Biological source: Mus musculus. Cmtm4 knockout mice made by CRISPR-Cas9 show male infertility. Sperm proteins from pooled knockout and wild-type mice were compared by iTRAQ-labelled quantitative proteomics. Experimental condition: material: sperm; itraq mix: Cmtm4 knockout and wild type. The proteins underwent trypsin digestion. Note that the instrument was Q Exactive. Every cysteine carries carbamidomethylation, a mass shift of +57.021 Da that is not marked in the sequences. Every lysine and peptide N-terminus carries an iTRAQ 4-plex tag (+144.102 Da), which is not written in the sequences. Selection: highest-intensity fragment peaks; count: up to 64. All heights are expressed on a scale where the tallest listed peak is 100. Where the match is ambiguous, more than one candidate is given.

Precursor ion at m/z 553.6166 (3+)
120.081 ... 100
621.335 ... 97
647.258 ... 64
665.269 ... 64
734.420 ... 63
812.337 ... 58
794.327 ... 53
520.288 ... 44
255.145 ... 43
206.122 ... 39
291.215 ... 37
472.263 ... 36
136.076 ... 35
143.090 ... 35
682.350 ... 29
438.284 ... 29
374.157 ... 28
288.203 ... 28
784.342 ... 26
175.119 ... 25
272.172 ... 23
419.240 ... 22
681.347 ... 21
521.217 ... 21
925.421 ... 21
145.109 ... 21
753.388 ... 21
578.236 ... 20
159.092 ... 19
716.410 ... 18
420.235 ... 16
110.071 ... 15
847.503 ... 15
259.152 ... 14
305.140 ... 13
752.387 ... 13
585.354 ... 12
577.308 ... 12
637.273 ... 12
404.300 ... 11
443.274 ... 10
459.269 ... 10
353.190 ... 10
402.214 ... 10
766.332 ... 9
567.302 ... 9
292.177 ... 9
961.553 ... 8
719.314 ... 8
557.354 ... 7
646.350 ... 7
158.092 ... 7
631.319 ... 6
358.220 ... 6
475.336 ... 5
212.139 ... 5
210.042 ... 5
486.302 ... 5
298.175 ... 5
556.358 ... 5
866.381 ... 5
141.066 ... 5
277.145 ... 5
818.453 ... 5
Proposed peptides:
1. CSEGSFLLTTFPR (prob. 99%)
PTMs: only the fixed ones | Bonds covered: 11 of 12 | Protein: Non-POU domain-containing octamer-binding protein (Nono, Q99K48) | Position in protein: 210-222 | Species: Mus musculus | Stretches of unproven order: S2-E3
Peak annotations:
m/z 175.119: y1
m/z 272.172: y2
m/z 419.240: y3
m/z 520.288: y4
m/z 621.335: y5
m/z 734.420: y6
m/z 847.503: y7
m/z 305.140: b1
m/z 521.217: b3
m/z 578.236: b4
m/z 665.269: b5
m/z 812.337: b6
m/z 925.421: b7
m/z 158.092: y1-NH3
m/z 255.145: y2-NH3
m/z 402.214: y3-NH3
m/z 716.410: y6-H2O
m/z 647.258: b5-H2O
m/z 794.327: b6-H2O
m/z 277.145: a1
m/z 637.273: a5
m/z 784.342: a6
m/z 120.081: imm F
m/z 145.109: cleaved tag